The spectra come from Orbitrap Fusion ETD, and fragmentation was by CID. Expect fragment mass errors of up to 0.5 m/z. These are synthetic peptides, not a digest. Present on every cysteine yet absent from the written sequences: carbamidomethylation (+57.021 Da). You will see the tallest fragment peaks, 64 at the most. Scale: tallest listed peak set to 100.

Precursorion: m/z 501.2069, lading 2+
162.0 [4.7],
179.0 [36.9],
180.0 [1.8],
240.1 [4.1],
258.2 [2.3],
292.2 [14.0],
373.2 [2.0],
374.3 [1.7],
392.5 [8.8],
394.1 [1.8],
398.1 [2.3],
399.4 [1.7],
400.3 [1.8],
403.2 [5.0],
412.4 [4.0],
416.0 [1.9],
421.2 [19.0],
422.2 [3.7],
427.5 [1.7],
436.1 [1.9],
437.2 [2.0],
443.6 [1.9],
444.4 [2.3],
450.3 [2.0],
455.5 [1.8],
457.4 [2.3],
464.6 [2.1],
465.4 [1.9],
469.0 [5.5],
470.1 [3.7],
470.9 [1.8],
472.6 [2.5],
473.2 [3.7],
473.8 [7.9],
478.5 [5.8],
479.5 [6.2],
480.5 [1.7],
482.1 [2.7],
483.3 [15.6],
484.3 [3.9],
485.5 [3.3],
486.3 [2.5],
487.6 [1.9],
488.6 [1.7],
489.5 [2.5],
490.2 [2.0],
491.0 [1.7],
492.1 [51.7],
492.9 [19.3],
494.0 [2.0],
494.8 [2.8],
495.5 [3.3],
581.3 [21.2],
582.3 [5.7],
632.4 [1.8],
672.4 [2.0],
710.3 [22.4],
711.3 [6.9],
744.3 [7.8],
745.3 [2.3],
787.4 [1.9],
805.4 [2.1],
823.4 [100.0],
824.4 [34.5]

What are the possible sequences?
KEYCELC
Assignment confidence: fairly high, 95%

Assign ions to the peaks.
y1 179.0 | y2 292.2 | y5 744.3 | b2 258.2 | b5 710.3 | b6 823.4 | b2-18 240.1 | b6-18 805.4 | y3 or b3 421.2 | b4 or y4 581.3 | p-18^2+ 492.1 | b5 13C 711.3 | y5 13C 745.3 | b6 13C 824.4

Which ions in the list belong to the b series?
b2, b5 and b6.

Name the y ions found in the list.
y1, y2 and y5.

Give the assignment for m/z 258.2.
m/z 258.2 is labelled b2, which refers to the first 2 residues (KE), charge 1+.

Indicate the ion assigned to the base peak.
The peak at m/z 823.4 comes from b6, that is, the first 6 residues (KEYCEL), charge 1+.